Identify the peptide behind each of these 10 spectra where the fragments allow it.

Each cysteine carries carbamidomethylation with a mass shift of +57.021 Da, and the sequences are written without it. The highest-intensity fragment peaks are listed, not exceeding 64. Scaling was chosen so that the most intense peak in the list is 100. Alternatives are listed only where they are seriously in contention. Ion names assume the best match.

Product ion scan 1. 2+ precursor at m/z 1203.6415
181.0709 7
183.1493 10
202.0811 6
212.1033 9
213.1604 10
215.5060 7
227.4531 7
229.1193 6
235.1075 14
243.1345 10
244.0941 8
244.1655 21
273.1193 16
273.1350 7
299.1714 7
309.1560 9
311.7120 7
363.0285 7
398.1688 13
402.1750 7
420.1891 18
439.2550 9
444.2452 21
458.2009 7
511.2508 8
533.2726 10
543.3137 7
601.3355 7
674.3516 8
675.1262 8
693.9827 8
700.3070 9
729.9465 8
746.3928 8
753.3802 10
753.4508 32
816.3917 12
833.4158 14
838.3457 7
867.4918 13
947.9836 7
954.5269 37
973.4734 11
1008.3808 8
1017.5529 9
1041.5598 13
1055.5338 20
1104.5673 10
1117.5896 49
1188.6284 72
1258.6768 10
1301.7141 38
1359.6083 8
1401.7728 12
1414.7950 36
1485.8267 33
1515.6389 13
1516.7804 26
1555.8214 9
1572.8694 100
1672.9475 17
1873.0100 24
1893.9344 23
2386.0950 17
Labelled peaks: internal SN 202.0811; internal NP 212.1033; internal LV 213.1604; internal VE 229.1193; b2+ 235.1075; y2+ 244.1655; internal SGQ 273.1193; internal GQL 299.1714; b4-H2O+ 402.1750; b4+ 420.1891; internal PLVE 439.2550; y4+ 444.2452; b5+ 533.2726; y5+ 543.3137; y7+ 753.4508; b8-NH3+ 816.3917; b8+ 833.4158; y8+ 867.4918; y9+ 954.5269; b10-H2O+ 973.4734; b11+ 1104.5673; y10+ 1117.5896; y11+ 1188.6284; y12+ 1301.7141; y13+ 1414.7950; y14+ 1485.8267; y15+ 1572.8694; y18+ 1873.0100
Best match: FSGQLSNVSALLAYSNPLVEAPK picked at isotope +1
Estimated probability: 0.99
Theoretical neutral mass: 2404.2638 Da; Intensity explained: 63%; Backbone bonds with an ion: 15 of 22; Source protein: GID complex subunit 1 (VID30, P53076); Measured neutral mass: 2405.268 Da (M+1 peak)

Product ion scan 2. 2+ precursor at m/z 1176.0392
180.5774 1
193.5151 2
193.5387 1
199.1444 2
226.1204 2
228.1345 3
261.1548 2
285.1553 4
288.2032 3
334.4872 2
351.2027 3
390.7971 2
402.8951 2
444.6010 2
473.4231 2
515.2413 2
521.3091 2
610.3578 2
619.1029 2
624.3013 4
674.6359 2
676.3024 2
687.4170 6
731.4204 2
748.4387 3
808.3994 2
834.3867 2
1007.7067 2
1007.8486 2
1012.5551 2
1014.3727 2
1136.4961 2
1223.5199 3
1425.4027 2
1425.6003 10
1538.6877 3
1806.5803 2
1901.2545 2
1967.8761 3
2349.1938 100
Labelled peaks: b2+ 228.1345; y2+ 261.1548; b3+ 285.1553; y5+ 624.3013; y9+ 1136.4961; y10+ 1223.5199; y12+ 1425.6003; y13+ 1538.6877
Best match: VQGVADGGQIAMSSDFYSEFNK picked at isotope +1
Estimated probability: 0.90
Theoretical neutral mass: 2349.0583 Da; Intensity explained: 16%; Backbone bonds with an ion: 8 of 21; Source protein: Adenylate cyclase (CYR1, P08678); Measured neutral mass: 2350.064 Da (M+1 peak)

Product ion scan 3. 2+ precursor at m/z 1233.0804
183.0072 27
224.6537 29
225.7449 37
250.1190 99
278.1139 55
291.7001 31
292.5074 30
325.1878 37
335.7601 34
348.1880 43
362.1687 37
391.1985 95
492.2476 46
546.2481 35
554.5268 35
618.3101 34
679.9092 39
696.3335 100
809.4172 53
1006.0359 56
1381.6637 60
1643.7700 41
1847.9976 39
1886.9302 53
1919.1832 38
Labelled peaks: a2+ 250.1190; b2+ 278.1139; y3+ 348.1880; b3+ 391.1985; b4+ 492.2476; y6+ 696.3335; y7+ 809.4172; y12+ 1381.6637; y14+ 1643.7700
Best match: NYITSIEDFEDLSQINSFNSK picked at isotope +1
Estimated probability: 0.90
Theoretical neutral mass: 2463.1442 Da; Intensity explained: 50%; Backbone bonds with an ion: 8 of 20; Source protein: Conserved oligomeric Golgi complex subunit 4 (COG4, Q06096); Measured neutral mass: 2464.146 Da (M+1 peak)

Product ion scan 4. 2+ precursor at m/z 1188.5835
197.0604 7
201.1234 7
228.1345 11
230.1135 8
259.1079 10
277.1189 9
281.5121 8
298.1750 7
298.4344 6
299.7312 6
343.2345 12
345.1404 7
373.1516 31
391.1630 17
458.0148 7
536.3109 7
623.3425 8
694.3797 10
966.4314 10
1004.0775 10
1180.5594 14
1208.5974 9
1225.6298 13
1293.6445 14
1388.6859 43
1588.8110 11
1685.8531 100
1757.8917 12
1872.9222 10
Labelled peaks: internal SL 201.1234; internal NL 228.1345; b2-H2O+ 259.1079; b2+ 277.1189; internal PSL 298.1750; b3-H2O+ 373.1516; b3+ 391.1630; y4+ 536.3109; y5+ 623.3425; y6+ 694.3797; y10-NH3+ 1208.5974; y10+ 1225.6298; y11+ 1388.6859; y13+ 1588.8110; y14+ 1685.8531
Best match: EFNLDAPSLYQQFQASEFIK picked at isotope +1
Estimated probability: 0.90
Theoretical neutral mass: 2374.1481 Da; Intensity explained: 69%; Backbone bonds with an ion: 9 of 19; Source protein: Transcription initiation factor TFIID subunit 8 (TAF8, Q03750); Measured neutral mass: 2375.152 Da (M+1 peak)

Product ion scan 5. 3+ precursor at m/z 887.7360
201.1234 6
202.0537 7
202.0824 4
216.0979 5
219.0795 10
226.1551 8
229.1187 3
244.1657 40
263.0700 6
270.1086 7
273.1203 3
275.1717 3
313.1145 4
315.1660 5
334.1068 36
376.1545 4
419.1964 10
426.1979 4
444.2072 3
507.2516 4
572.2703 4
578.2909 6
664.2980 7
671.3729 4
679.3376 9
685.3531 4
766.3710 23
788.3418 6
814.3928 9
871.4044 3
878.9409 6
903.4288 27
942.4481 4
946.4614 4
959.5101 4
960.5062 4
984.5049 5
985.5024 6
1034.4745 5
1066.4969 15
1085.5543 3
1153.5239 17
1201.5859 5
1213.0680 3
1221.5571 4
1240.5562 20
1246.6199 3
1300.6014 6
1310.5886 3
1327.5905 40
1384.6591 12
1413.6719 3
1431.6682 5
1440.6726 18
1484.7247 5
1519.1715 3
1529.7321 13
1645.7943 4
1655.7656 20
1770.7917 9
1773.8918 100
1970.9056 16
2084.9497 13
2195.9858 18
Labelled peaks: internal SL 201.1234; internal NS 202.0824; internal SQ 216.0979; b2+ 219.0795; internal DL 229.1187; internal M[Oxidation]D 263.0700; b3-CH4SO+ 270.1086; internal NSL 315.1660; b3+ 334.1068; internal M[Oxidation]DL 376.1545; internal LDSQ 444.2072; y5+ 507.2516; y6+ 578.2909; y13++ 664.2980; y7+ 679.3376; y8+ 766.3710; b8-H2O+ 871.4044; y9+ 903.4288; y18++ 942.4481; y20-NH3++ 1034.4745; y10+ 1066.4969; y11+ 1153.5239; y12+ 1240.5562; y13+ 1327.5905; y14+ 1440.6726; y16+ 1655.7656; y17+ 1770.7917; y19+ 1970.9056; y20+ 2084.9497; y21-NH3+ 2195.9858
Best match: AM[Oxidation]DLQNSLDSQLSSSYHSTASSASR picked at isotope +2
Estimated probability: 0.99
Theoretical neutral mass: 2658.1828 Da; Intensity explained: 54%; Backbone bonds with an ion: 17 of 24; Source protein: Serine/threonine-protein kinase KIN2 (KIN2, P13186); Measured neutral mass: 2660.186 Da (M+2 peak)

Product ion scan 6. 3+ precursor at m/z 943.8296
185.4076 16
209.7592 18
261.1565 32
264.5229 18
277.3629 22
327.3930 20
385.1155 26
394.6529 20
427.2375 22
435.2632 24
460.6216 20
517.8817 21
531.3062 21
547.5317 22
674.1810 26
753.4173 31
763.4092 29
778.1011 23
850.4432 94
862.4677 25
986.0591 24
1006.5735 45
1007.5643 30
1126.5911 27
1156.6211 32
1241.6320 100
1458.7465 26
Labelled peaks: y2+ 261.1565; b7+ 753.4173; y6+ 763.4092; y7+ 850.4432; y9+ 1126.5911
Best match: VPEIVTNIASYLSTVDYLSFQQVNK picked at isotope +1
Estimated probability: 0.90
Theoretical neutral mass: 2827.4644 Da; Intensity explained: 26%; Backbone bonds with an ion: 5 of 24; Source protein: Recyclin-1 (RCY1, P39531); Measured neutral mass: 2828.467 Da (M+1 peak)

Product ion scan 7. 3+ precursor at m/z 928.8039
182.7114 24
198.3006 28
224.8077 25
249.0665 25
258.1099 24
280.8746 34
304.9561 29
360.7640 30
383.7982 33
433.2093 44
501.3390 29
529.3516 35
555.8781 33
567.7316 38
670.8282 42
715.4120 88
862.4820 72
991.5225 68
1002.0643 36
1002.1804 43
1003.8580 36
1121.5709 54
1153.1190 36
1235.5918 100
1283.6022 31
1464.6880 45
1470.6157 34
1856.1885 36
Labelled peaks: b4+ 433.2093; y4+ 529.3516; y6+ 715.4120; y7+ 862.4820; y8+ 991.5225; y10+ 1235.5918
Best match: VADFVVFGLSGVQEVDEEFGEQIIR picked at isotope +2
Estimated probability: 0.90
Theoretical neutral mass: 2781.3861 Da; Intensity explained: 35%; Backbone bonds with an ion: 6 of 24; Source protein: Ribosome biogenesis protein TSR1 (TSR1, Q07381); Measured neutral mass: 2783.390 Da (M+2 peak)

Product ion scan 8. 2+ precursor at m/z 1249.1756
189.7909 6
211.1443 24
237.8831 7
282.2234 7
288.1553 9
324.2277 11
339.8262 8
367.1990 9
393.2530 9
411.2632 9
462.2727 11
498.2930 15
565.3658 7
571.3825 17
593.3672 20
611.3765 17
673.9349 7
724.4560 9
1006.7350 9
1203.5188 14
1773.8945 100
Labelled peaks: b2+ 211.1443; internal ISS 288.1553; b3+ 324.2277; b4-H2O+ 393.2530; b4+ 411.2632; b5+ 498.2930; y5+ 571.3825; b6-H2O+ 593.3672; b6+ 611.3765; b7+ 724.4560; y16+ 1773.8945
Best match: PLISSLLPGIDDESNDFLPLTLK
Estimated probability: 0.90
Theoretical neutral mass: 2496.3363 Da; Precursor error: +0.1 ppm; Intensity explained: 74%; Backbone bonds with an ion: 7 of 22; Source protein: Protein DOP1 (DOP1, Q03921); Measured neutral mass: 2496.337 Da

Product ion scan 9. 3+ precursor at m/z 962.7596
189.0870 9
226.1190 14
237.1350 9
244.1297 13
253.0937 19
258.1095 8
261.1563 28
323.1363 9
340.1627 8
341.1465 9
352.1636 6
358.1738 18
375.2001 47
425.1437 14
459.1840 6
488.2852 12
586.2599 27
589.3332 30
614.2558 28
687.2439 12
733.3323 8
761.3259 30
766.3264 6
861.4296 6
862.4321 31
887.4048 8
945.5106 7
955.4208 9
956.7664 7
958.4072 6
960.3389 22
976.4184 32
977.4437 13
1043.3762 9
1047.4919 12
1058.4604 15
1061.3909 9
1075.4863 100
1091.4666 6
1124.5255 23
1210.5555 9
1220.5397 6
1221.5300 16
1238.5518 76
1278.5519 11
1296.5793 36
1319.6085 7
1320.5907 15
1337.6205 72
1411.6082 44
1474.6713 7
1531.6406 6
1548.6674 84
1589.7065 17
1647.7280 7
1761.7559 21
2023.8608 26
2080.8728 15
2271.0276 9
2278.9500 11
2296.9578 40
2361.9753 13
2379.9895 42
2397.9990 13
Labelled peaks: b2+ 189.0870; internal VH 237.1350; y2-NH3+ 244.1297; internal HD 253.0937; b3-H2O+ 258.1095; y2+ 261.1563; internal VHD 352.1636; y3-NH3+ 358.1738; y3+ 375.2001; internal HDGD 425.1437; b5-H2O+ 459.1840; y4+ 488.2852; a6+ 586.2599; y5+ 589.3332; b6+ 614.2558; a7+ 733.3323; b7+ 761.3259; y14-NH3++ 766.3264; y8+ 862.4321; b9-H2O+ 958.4072; b9+ 976.4184; a10+ 1047.4919; b10-NH3+ 1058.4604; b10+ 1075.4863; b20++ 1091.4666; y10+ 1124.5255; a11+ 1210.5555; b11-H2O+ 1220.5397; b11-NH3+ 1221.5300; b11+ 1238.5518; y12+ 1296.5793; b12-H2O+ 1319.6085; b12-NH3+ 1320.5907; b12+ 1337.6205; y13+ 1411.6082; b13+ 1474.6713; y14-NH3+ 1531.6406; y14+ 1548.6674; b14+ 1589.7065; y15+ 1647.7280; b16+ 1761.7559; b18+ 2023.8608; b19+ 2080.8728; b21-H2O+ 2278.9500; b21+ 2296.9578; b22-H2O+ 2379.9895; b22+ 2397.9990
Best match: STSSNHFTNVYVHDGDFDGTDTINNK picked at isotope +1
Estimated probability: 0.99
Theoretical neutral mass: 2884.2536 Da; Intensity explained: 87%; Backbone bonds with an ion: 17 of 25; Source protein: SRP-independent targeting protein 1 (SND1, Q04007); Measured neutral mass: 2885.257 Da (M+1 peak)

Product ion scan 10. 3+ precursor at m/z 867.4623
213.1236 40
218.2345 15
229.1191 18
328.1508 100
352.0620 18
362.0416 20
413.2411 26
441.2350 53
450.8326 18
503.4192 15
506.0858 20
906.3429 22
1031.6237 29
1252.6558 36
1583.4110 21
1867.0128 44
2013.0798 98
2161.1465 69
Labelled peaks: b2+ 213.1236; internal DL 229.1191; b3+ 328.1508; a4+ 413.2411; b4+ 441.2350; y18+ 2013.0798
Best match: [Formyl]-IADLFFSQNHIQQGTSLLLDALK
Estimated probability: 0.40
Measured neutral mass: 2599.365 Da

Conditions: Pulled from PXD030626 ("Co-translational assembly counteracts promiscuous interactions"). Derived from Saccharomyces cerevisiae. Strep-Tactin affinity pull-down eluates reduced (TCEP), alkylated (IAA), S-trap tryptic digestion, OASIS desalting; nano-LC C18 (50 cm) 90 min gradient, data-dependent HCD on Orbitrap Fusion Lumos. Protein cleavage by trypsin. MS used: Orbitrap Fusion Lumos. Note that fragments of known charge are reported as if singly charged.